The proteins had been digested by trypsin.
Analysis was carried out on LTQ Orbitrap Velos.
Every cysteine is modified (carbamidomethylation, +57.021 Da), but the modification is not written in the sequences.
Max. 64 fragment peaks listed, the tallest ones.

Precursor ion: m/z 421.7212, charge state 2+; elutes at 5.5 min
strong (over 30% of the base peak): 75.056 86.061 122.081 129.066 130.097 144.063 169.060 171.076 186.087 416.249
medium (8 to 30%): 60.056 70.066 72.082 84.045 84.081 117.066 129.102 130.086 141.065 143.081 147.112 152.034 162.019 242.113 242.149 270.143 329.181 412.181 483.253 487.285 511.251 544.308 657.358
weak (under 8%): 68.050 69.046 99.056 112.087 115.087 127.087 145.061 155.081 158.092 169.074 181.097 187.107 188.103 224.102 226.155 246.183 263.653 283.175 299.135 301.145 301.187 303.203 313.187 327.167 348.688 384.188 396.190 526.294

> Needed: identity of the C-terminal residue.
That is lysine (K).

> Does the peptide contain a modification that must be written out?
Yes, it is modified: oxidation on P3 and oxidation on P6.

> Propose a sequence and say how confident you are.
* GQP[Oxidation]GAP[Oxidation]GVK: fairly high, 90%

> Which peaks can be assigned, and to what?
immonium P	70.066
immonium V	72.082
immonium Q-NH3	84.045
immonium K-NH3	84.081
y1-H2O+	129.102
y1-NH3+	130.086
y1+	147.112
a2+	158.092
b2-NH3+	169.060
b2+	186.087
int. P[Oxidation]GA	242.113
y2+	246.183
int. P[Oxidation]GV	270.143
b3+	299.135
y3+	303.203
y7++	329.181
int. P[Oxidation]GAP[Oxidation]G	412.181
y4+	416.249
y5+	487.285
int. P[Oxidation]GAP[Oxidation]GV	511.251
y6+	544.308
y7+	657.358